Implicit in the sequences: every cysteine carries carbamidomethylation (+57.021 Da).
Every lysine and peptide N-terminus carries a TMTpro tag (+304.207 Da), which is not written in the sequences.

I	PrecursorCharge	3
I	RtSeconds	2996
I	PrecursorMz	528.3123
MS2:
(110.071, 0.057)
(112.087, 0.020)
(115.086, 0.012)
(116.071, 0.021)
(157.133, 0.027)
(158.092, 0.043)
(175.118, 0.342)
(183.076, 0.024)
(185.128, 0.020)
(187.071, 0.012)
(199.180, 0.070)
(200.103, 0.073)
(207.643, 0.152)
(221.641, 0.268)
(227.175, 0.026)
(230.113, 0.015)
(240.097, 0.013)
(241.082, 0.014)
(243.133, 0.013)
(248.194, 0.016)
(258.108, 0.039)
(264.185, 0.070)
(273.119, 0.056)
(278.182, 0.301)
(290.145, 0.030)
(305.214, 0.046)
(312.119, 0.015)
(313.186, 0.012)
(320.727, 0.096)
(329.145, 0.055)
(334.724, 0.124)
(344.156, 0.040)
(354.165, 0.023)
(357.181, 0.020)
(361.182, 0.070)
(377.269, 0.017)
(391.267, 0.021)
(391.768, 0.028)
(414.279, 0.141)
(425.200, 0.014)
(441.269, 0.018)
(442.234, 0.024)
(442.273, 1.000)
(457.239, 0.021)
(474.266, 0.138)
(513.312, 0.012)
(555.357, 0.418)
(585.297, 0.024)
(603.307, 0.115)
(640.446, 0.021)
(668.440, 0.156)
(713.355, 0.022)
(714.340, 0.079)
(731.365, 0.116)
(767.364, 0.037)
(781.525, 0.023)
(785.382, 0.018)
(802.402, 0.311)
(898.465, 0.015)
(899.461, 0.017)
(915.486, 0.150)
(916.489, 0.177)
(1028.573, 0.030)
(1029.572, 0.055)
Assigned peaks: y1 +R (175.118) | y2 +D (290.145) | y3 +A (361.182) | y4 +L (474.266) | y5 +E (603.307) | y6 +Q (731.365) | y7 +A (802.402) | y8 +I (915.486) | y9 +L (1028.573) | b1 +H (442.273) | b1 2+ (221.641) | b2 +L (555.357) | b2 2+ (278.182) | b3 +L (668.440) | b3 2+ (334.724) | b4 +I (781.525) | b4 2+ (391.267) | y1-NH3 (158.092) | y2-NH3 (273.119) | y3-NH3 (344.156) | y4-NH3 (457.239) | y5-H2O (585.297) | y6-H2O (713.355) | y6-NH3 (714.340) | y6-H2O 2+ (357.181) | y7-NH3 (785.382) | y8-NH3 (898.465) | a1 (414.279) | a3 (640.446) | int IA-CO (157.133) | int IA (185.128) | int AD (187.071) | int LL-CO (199.180) | int AQ (200.103) | int LL (227.175) | int QE-CO (230.113) | int QE-H2O (240.097) | int EL (243.133) | int QE (258.108) | int IAQ (313.186) | int AQE (329.145) | Imm-H (110.071) | Imm-R-NH3 (112.087) | cleaved tag (305.214) | y8-NH3 isotope (899.461)
Best candidate: HLLIAQELADR
Chance of being right: 0.99
Modified residues: only the fixed ones
Precursor error: -0.8 ppm
Bond coverage: 10 of 10
Protein match: G-protein-signaling modulator 1 (GPSM1, Q86YR5)
Organism: Homo sapiens
Observed mass: 1581.915 Da

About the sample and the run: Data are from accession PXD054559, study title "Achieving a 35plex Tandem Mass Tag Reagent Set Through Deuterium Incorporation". Species sampled: Homo sapiens. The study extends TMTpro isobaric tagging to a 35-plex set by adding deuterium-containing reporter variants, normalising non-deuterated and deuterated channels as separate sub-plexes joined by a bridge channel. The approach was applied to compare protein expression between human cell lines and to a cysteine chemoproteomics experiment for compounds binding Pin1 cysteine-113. Experimental condition: material: cells. The sample was digested using trypsin. Fragmentation was carried out by HCD.